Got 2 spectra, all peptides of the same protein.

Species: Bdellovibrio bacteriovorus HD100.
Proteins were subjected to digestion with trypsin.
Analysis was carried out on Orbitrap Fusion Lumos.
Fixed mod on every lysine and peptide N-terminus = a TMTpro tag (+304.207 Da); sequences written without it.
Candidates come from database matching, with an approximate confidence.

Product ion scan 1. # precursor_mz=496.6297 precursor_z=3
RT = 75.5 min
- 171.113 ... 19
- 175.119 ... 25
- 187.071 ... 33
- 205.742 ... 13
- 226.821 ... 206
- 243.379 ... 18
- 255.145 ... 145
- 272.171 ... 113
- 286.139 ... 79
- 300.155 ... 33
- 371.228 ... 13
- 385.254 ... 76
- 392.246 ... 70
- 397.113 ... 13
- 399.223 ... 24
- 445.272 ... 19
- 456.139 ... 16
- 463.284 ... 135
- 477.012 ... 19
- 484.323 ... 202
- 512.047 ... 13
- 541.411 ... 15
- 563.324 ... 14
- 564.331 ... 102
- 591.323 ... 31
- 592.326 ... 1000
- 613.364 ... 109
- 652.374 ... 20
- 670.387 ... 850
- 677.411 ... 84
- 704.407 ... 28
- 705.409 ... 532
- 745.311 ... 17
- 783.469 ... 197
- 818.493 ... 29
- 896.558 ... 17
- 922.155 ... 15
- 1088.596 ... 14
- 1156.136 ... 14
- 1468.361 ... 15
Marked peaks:
b3 592.326
y6 670.387
b4 705.409
y4 484.323
y7 783.469
y2-NH3 255.145
b2 463.284
y2 272.171
y5 613.364
a3 564.331
a4 677.411
internal GEV 286.139
y3 385.254
b1 392.246
internal IGE 300.155
internal GE 187.071
b5 818.493
y1 175.119
internal IGEV 399.223
y6-H2O 652.374
b2-H2O 445.272
internal IG 171.113
y8 896.558
Best hit: SAEIIGEVLPR
Estimated confidence: 99%
Could also be: -

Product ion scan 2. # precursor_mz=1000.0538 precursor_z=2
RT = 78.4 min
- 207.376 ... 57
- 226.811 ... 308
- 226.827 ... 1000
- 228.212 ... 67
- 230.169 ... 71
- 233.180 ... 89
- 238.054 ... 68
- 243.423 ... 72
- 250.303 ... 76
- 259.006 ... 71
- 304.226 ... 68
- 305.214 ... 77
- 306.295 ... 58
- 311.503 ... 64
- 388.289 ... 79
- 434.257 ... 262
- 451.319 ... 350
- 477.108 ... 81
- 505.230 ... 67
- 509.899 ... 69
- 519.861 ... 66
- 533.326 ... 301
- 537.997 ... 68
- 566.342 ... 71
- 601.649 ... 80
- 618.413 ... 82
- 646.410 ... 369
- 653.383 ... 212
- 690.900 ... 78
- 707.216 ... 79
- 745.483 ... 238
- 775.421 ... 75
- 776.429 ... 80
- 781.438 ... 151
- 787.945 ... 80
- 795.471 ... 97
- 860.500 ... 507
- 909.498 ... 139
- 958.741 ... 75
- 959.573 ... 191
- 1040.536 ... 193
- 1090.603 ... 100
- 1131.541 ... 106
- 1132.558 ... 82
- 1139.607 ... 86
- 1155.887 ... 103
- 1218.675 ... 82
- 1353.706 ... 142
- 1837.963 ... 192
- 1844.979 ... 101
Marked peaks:
b5 860.500
b3 646.410
y1 451.319
b2 533.326
b1 434.257
b4 745.483
y3 653.383
y7 1040.536
b6 959.573
y5 781.438
y10 1353.706
y6 909.498
b7 1090.603
y8 1139.607
b8 1218.675
a3 618.413
whole tag 305.214
y2 566.342
Best hit: EVIVDVMQGASDK
Estimated confidence: 99%
Could also be: -

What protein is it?
Selenide, water dikinase (selD, Q6MK42).

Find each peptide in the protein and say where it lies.
EVIVDVMQGASDK (116-128), SAEIIGEVLPR (331-341).

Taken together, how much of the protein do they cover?
Residue count: 24 covered of 350 total (7%).